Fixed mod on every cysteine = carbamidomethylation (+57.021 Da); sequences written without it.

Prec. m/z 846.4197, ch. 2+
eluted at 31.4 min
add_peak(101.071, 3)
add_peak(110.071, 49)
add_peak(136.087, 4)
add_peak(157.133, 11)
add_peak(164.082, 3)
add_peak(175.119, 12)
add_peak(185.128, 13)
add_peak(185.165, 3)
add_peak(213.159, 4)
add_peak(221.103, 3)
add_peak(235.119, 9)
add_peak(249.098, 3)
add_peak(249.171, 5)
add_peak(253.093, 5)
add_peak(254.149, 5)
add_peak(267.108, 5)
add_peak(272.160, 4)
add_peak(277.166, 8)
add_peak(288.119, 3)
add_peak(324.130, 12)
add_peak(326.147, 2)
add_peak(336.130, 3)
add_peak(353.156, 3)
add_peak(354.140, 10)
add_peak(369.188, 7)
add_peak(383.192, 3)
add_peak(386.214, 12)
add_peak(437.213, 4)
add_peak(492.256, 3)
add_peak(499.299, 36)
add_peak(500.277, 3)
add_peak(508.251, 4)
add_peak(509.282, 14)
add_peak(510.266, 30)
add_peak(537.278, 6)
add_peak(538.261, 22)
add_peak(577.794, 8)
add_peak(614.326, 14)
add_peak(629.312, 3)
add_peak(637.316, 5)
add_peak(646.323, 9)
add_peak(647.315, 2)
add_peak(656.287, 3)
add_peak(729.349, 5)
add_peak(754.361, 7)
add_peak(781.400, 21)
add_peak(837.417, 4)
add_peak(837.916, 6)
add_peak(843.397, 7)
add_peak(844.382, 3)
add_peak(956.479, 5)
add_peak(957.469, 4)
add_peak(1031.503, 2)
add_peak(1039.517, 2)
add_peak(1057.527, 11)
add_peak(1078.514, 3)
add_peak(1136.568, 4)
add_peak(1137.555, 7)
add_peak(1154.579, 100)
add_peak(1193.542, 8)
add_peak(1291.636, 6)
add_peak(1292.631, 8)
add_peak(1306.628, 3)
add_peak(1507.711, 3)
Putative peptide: ALSQ[Deamidated]HPTLNDDLPNR
Confidence: high
Alternative assignments: none close
Elemental formula: C71H114N22O26; Calculated monoisotopic mass: 1690.8275 Da; Mass error: -1.5 ppm; Explained intensity: 78%; Backbone bonds with an ion: 12 of 14; Protein: Flavin-containing monooxygenase 5 (FMO5, P49326); Residues: 278-292; Species: Homo sapiens
Annotated peaks: 175.119 (y1), 386.214 (y3), 499.299 (y4), 614.326 (y5), 729.349 (y6), 843.397 (y7), 956.479 (y8), 1057.527 (y9), 1154.579 (y10), 577.794 (y10²⁺), 1291.636 (y11), 646.323 (y11²⁺), 1507.711 (y13), 754.361 (y13²⁺), 185.128 (b2), 272.160 (b3), 538.261 (b5), 1078.514 (b10), 1193.542 (b11), 1306.628 (b12), 369.188 (y3-NH3), 1039.517 (y9-H2O), 1136.568 (y10-H2O), 1137.555 (y10-NH3), 637.316 (y11-H2O²⁺), 254.149 (b3-H2O), 383.192 (b4-H2O), 157.133 (a2), 510.266 (a5), 837.417 (prec-H2O²⁺), 235.119 (int(HP)), 267.108 (int(Q[Deamidated]H)), 336.130 (int(SQ[Deamidated]H-H2O)), 354.140 (int(SQ[Deamidated]H)), 656.287 (int(PTLNDD)), 110.071 (imm. H), 837.916 (prec-H2O²⁺ isotope), 1292.631 (y11 isotope)

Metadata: The material is from Homo sapiens. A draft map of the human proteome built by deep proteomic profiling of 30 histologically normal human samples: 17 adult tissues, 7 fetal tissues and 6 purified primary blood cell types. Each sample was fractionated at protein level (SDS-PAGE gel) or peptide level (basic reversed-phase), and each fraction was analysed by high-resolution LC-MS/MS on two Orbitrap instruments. Sample details: clinical group: histologically normal; time: adult; material: liver; extract: basic reversed-phase peptide fractionation; method: basic reversed-phase fractionation, LTQ Orbitrap Velos; fraction: 23. Proteolysis was carried out with trypsin. Fragmentation mode: HCD.